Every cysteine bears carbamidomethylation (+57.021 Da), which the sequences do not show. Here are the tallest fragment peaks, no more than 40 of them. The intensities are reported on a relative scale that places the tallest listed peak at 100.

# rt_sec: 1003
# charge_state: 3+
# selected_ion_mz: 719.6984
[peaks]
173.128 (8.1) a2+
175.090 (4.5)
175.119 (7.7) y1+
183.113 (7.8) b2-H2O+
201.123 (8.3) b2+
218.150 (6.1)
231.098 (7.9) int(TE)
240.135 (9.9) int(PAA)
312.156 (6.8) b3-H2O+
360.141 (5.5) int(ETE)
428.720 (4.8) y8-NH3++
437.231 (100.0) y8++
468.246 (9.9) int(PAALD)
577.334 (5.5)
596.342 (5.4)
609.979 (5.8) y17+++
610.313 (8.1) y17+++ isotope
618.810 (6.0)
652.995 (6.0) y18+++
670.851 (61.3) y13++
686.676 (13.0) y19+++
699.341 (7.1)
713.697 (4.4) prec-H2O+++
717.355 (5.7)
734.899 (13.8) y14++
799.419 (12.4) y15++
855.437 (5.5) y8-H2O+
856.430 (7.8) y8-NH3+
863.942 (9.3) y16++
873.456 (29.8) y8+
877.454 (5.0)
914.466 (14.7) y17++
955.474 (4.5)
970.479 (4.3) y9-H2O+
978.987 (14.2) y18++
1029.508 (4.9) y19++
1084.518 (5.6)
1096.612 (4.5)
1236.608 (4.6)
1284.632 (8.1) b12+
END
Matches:
1) VTETEEKPAALDPSSEAARR | 90%
Molecular formula: C89H149N27O35 | Monoisotopic mass: 2156.0709 Da | Mass error: +1.1 ppm | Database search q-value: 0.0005 | Measured neutral mass: 2156.073 Da | Peptide ends: one end was not made by the enzyme

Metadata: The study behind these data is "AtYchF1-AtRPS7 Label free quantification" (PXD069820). The sample is from Arabidopsis thaliana. Recorded for this sample: material: whole seedlings; time: 11 days old. The enzyme used for digestion was trypsin. Fragmentation: HCD; instrument: Orbitrap Fusion Lumos.